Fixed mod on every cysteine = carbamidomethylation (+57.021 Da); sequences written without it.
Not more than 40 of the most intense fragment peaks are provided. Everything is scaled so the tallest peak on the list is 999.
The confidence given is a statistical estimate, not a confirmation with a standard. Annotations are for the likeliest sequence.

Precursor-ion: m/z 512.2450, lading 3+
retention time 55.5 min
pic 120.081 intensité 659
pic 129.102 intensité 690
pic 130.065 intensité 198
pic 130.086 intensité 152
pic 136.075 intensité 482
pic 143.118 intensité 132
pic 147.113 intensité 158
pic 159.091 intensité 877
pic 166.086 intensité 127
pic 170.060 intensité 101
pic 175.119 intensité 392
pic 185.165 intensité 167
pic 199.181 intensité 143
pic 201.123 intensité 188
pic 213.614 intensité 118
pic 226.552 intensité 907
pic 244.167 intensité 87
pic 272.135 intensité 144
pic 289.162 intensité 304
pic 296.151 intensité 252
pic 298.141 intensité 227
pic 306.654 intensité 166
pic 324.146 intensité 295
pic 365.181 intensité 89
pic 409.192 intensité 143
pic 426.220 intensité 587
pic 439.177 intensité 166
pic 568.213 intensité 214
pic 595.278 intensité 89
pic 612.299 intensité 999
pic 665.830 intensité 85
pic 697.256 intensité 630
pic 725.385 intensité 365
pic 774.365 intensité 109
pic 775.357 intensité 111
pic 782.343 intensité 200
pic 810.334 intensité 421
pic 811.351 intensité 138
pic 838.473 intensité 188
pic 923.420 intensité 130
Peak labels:
y4 612.299
immonium W 159.091
b5 697.256
y3 426.220
b6 810.334
y1 175.119
y5 725.385
y2 289.162
b2 324.146
a2 296.151
y4-NH3++ 298.141
b4 568.213
a6 782.343
y6 838.473
b3 439.177
y4++ 306.654
y2-NH3 272.135
y3-NH3 409.192
b7 923.420
y3++ 213.614
y4-NH3 595.278
Putative IDs:
1) HWDEELLWHNR, firm, 99%
Formula: C70H95N21O19 | Calculated monoisotopic mass: 1533.7113 Da | Bond coverage: 9 of 10 | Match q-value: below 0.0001 | Observed mass: 1533.713 Da | Residues the ladder does not order: H1-W2

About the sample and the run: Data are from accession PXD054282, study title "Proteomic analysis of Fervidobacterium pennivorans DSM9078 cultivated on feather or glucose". Sampled organism(s): Fervidobacterium pennivorans DSM 9078. Sample details: strain: DSM 9078; genome: CP003260. Peptides were produced with trypsin as the protease. The data come from Orbitrap Exploris 480.